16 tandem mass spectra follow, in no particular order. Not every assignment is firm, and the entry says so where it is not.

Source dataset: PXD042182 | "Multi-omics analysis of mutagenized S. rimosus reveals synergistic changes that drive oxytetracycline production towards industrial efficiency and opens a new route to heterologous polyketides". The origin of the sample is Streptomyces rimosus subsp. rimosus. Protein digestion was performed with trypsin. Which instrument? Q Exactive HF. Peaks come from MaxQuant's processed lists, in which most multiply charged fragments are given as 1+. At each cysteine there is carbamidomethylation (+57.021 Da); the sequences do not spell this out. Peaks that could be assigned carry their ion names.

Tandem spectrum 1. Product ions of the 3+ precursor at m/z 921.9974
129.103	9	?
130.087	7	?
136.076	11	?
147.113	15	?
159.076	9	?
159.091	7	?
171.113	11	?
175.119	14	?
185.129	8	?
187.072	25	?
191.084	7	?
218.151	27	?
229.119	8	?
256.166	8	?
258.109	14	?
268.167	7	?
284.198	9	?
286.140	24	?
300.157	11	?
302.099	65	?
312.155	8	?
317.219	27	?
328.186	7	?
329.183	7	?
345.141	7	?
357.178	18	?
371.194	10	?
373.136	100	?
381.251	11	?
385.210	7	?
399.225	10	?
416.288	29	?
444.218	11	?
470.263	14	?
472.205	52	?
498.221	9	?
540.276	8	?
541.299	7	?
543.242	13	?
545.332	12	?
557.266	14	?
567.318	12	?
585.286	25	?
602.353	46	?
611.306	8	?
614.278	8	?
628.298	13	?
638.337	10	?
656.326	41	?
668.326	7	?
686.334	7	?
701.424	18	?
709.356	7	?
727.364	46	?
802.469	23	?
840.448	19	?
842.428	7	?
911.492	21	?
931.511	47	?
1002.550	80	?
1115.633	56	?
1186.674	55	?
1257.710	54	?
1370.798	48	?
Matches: no peptide assigned

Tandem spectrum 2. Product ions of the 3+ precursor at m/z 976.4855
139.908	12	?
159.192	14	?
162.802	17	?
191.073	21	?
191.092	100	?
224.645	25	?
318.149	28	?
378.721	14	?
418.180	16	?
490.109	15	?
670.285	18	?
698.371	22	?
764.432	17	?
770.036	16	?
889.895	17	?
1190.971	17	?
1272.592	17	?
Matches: no peptide assigned

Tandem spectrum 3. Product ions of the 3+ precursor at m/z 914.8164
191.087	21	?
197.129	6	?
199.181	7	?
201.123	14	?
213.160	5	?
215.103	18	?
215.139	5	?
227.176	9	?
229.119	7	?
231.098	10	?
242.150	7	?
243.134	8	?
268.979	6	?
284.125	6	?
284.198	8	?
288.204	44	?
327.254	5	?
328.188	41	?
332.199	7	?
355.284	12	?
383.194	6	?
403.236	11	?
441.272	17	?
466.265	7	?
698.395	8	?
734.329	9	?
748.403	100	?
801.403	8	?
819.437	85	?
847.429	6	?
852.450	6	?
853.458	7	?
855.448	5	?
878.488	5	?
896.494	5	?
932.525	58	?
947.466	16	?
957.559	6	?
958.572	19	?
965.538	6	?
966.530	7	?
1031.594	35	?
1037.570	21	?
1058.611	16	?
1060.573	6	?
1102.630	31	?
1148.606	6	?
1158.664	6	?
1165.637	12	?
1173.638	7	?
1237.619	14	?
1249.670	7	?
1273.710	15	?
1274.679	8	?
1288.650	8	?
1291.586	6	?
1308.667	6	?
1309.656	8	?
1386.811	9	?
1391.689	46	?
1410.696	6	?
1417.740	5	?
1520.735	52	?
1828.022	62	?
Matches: unidentified

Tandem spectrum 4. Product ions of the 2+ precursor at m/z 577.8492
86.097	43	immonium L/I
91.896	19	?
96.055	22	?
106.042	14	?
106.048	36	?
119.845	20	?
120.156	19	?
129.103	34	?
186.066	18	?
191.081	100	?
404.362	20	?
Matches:
#1 KVLGVDPGLTR (0.35)

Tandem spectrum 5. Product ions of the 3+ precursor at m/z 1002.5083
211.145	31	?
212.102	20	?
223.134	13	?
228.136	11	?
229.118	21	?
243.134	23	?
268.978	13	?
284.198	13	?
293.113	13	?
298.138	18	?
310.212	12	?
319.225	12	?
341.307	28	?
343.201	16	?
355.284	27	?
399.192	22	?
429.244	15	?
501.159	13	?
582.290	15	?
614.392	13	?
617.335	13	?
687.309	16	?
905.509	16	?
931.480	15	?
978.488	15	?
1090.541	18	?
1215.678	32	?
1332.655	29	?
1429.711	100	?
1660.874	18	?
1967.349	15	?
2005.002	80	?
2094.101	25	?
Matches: no reliable match

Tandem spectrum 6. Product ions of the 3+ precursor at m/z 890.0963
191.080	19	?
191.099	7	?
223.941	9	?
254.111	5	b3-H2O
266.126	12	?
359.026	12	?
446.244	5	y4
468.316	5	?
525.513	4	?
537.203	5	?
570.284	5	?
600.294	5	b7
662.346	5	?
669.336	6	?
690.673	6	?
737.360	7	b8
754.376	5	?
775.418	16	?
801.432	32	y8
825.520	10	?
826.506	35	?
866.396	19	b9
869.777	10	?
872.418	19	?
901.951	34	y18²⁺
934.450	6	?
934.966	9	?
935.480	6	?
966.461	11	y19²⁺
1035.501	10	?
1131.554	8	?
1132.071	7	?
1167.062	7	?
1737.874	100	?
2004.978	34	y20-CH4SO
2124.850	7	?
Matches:
#1 EAAASGLHEPNAM[Oxidation]VVSTADAAGRPSSR (0.60)

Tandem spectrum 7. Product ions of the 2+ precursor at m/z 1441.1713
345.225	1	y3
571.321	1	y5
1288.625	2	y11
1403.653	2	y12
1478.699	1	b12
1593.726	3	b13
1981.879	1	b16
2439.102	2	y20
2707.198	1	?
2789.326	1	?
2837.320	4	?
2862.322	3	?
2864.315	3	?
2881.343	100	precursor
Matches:
#1 LSLEQSLEFCRDDECVEVTPEAVR (0.90)

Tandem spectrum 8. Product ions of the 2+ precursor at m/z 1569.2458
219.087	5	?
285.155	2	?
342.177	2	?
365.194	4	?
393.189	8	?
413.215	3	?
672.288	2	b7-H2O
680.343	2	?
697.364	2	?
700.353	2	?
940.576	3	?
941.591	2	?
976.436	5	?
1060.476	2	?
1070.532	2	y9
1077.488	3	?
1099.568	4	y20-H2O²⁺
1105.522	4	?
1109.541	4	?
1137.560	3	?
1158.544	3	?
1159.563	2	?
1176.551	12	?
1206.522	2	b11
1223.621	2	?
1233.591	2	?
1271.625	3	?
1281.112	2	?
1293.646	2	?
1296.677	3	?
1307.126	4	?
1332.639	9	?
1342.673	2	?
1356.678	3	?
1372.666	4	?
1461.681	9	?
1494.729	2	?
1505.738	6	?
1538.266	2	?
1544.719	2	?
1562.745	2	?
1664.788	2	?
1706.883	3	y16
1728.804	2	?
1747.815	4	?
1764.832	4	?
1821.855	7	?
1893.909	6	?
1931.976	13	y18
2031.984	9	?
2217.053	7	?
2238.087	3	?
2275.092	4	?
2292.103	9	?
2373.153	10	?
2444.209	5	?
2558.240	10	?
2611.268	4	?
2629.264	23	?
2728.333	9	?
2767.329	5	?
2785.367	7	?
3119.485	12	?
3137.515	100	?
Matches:
#1 [Acetyl]-SDAVSSTMTFHPQPAGGEPKPWAFPAPER (0.60)

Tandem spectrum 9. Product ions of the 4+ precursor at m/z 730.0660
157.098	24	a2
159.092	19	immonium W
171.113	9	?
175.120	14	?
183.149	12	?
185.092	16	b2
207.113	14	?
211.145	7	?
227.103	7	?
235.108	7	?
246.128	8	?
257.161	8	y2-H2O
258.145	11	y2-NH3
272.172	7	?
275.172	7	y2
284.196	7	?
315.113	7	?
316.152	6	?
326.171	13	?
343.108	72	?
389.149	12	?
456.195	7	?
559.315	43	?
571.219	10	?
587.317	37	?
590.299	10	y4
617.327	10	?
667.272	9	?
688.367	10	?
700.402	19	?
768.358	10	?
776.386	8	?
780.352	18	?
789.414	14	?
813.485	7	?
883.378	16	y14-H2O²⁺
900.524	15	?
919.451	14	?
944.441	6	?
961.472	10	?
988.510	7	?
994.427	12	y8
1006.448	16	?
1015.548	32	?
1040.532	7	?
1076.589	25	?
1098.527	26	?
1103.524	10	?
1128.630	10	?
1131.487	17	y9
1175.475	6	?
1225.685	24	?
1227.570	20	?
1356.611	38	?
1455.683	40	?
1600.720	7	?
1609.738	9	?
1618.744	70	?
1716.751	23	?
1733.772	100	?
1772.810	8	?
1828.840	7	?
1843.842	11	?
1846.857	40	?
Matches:
#1 SPSFADHYTQTAM[Oxidation]FWHSMADWEQK (0.60)

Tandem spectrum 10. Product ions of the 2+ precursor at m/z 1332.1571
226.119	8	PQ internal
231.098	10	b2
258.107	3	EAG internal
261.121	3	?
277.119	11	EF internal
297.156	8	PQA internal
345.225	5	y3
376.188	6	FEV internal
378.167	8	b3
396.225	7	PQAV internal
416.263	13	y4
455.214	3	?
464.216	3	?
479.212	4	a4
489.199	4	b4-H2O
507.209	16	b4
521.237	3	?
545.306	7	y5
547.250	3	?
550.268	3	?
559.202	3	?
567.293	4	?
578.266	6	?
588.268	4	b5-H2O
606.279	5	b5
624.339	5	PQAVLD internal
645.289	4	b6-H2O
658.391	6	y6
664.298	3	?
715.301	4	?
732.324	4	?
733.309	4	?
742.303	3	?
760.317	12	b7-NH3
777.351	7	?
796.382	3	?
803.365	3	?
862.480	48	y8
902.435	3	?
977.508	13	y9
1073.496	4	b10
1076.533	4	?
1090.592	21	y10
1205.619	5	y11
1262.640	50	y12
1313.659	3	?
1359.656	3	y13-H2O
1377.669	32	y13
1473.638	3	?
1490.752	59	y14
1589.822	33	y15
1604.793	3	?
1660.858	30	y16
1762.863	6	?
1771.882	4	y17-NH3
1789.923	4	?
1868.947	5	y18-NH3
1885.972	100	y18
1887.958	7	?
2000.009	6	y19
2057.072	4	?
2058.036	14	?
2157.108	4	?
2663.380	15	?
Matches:
#1 TEFEVGNPQAVLDGDIDGFLEAGIR isolated at M+1 (0.90)

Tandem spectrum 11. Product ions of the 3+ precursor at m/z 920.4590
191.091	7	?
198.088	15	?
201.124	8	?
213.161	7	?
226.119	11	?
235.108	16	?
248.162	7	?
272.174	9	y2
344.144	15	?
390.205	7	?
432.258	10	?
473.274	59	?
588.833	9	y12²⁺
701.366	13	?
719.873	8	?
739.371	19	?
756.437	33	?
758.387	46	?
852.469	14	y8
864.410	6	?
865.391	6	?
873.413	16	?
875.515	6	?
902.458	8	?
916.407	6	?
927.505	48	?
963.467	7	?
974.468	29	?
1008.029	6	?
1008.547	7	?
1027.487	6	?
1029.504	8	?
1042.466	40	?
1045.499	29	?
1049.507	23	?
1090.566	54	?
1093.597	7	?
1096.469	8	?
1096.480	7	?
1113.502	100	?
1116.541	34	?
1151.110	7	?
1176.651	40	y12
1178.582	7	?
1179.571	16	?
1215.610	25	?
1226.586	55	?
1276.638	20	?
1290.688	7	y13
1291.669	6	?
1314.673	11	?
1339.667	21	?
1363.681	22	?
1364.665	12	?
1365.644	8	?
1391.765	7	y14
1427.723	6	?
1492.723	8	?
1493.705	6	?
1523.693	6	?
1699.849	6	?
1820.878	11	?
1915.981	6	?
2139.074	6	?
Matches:
#1 LTM[Oxidation]DDFTGVTASLTNPGGIGTVHSVPR (0.60)

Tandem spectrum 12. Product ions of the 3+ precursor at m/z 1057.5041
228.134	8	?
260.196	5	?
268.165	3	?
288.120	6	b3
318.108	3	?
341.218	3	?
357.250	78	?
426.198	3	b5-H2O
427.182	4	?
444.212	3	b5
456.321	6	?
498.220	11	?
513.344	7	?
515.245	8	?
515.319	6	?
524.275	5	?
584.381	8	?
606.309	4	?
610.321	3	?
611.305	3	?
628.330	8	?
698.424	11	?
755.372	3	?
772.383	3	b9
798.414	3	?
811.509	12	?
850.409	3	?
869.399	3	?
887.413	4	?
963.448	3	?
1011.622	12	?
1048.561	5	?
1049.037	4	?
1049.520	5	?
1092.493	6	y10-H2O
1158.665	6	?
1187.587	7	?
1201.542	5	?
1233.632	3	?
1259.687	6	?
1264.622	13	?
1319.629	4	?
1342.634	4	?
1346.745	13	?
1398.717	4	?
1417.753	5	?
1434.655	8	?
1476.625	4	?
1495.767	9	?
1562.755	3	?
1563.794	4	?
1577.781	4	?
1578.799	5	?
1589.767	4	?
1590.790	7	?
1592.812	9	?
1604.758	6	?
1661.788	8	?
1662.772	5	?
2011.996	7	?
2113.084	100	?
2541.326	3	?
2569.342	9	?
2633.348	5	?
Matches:
#1 ESAGVGALSHDGSLIAVEHTEHGDAM[Oxidation]HSAIR (0.55)

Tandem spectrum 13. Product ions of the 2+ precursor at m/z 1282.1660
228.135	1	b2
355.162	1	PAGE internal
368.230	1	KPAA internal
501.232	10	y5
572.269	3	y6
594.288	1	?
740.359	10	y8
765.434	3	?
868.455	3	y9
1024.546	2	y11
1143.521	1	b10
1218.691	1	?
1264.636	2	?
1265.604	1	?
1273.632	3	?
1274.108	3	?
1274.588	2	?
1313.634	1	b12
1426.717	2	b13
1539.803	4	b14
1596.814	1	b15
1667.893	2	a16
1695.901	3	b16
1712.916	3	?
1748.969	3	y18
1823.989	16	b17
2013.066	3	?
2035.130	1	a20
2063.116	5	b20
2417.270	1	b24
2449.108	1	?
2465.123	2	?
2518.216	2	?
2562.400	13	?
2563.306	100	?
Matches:
#1 VQLTEEDGRDAVLLGVKPAAPAGEQ (0.99)

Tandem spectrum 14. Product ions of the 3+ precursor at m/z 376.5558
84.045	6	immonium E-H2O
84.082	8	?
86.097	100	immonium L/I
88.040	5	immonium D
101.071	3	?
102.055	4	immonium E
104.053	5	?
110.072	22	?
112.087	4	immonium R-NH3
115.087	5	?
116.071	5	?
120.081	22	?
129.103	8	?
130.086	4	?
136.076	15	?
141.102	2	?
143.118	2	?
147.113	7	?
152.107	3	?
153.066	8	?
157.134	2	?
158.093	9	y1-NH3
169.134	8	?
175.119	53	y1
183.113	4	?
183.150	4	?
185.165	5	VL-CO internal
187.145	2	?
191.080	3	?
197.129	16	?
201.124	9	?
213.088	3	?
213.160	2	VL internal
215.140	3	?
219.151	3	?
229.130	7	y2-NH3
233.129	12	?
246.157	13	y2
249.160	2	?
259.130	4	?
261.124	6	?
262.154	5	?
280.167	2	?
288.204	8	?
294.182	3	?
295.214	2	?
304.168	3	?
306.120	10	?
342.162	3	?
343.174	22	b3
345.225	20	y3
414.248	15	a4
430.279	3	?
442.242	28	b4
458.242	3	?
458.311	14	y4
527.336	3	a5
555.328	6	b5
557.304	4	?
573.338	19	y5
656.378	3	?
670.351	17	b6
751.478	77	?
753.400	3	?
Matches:
#1 RGEVLDLVAR (0.99)

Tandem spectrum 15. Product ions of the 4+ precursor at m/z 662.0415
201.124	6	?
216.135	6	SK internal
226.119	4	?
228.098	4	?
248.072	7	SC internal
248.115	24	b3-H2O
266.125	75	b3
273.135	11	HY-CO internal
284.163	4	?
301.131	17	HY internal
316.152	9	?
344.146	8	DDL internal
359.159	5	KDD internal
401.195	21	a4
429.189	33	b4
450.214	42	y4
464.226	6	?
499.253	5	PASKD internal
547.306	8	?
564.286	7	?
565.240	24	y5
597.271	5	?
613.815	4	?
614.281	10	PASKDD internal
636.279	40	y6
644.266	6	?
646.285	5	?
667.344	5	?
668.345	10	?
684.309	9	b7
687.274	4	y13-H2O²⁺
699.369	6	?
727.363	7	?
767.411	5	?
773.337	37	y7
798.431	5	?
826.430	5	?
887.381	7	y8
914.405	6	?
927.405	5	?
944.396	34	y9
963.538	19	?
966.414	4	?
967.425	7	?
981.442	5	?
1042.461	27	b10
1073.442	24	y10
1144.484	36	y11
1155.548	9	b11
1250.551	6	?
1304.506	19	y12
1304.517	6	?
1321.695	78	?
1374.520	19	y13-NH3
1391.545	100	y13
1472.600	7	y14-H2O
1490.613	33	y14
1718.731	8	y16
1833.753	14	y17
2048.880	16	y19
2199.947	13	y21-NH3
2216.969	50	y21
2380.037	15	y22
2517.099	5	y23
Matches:
#1 GAHYPASKDDLVSCAEGNHADSGMR (0.99)

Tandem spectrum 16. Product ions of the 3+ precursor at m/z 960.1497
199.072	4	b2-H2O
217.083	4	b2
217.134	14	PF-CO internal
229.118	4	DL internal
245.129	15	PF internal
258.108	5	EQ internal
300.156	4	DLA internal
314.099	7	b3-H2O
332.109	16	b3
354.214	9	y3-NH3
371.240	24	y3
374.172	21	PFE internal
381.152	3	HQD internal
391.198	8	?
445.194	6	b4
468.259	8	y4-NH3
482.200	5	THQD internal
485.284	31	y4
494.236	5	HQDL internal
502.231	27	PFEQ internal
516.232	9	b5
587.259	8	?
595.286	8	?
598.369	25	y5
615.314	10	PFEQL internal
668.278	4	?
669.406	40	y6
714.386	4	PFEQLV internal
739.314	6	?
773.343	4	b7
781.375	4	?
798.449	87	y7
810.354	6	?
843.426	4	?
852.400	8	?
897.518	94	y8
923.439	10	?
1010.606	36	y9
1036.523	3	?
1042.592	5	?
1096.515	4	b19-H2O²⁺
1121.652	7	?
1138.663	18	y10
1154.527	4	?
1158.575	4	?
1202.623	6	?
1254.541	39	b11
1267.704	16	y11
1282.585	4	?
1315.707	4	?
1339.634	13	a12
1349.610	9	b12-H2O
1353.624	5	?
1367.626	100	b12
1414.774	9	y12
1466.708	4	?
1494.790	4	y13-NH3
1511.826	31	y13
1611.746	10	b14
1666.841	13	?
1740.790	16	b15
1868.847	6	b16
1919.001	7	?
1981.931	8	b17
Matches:
#1 DTDLAAWTHQDLPFEQLVEALNPVR (0.99)